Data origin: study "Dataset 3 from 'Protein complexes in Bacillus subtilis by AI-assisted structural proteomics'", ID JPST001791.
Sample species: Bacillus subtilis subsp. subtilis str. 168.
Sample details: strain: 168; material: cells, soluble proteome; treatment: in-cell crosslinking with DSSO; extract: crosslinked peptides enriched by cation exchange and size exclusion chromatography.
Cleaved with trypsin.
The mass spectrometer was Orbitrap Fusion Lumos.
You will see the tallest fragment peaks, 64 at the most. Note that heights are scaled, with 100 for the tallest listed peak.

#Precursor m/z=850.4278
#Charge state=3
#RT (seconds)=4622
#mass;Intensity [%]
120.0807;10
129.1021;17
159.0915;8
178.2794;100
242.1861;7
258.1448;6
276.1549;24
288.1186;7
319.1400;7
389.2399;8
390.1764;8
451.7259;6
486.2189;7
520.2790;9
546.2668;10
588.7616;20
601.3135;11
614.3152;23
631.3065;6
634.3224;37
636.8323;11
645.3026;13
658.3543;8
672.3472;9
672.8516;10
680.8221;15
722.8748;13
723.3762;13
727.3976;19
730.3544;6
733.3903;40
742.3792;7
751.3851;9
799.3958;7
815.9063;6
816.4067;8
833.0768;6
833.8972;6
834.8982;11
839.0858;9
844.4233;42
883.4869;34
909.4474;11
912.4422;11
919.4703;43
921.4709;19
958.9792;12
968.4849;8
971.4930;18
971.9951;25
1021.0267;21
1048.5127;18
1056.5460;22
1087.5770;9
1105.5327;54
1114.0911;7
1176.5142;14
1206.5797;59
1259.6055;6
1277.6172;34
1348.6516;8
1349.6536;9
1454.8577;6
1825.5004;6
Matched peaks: 120.0807 is immonium F, 129.1021 is y1-H2O, 159.0915 is immonium W, 242.1861 is b2, 258.1448 is y2-H2O, 276.1549 is y2, 288.1186 is internal TGE, 319.1400 is internal GFN, 389.2399 is y3, 390.1764 is internal GFNA, 451.7259 is y7-NH3 2+, 486.2189 is internal NEEI, 520.2790 is y4, 601.3135 is b11 2+, 614.3152 is b5, 634.3224 is y5, 636.8323 is b12 2+, 672.3472 is b13 2+, 672.8516 is b13 2+ M+1, 722.8748 is b14 2+, 723.3762 is b14 2+ M+1, 727.3976 is b6, 733.3903 is y6, 742.3792 is b15-H2O 2+, 751.3851 is b15 2+, 815.9063 is b16 2+, 816.4067 is b16 2+ M+1, 833.8972 is y15 2+, 844.4233 is p-H2O 3+, 883.4869 is b8, 919.4703 is y7, 968.4849 is y18 2+, 1048.5127 is y8, 1087.5770 is b10, 1105.5327 is y9, 1206.5797 is y10, 1259.6055 is y11-H2O, 1277.6172 is y11, 1348.6516 is y12, 1349.6536 is y12 M+1
Peptide: LKNEEIGVGFNAATGEWVNMIEK
Conf.: very strong, 99%
Modifications: none; Chemical formula: C113H177N29O36S; Calculated mass: 2548.2632 Da; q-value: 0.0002; Species: Bacillus subtilis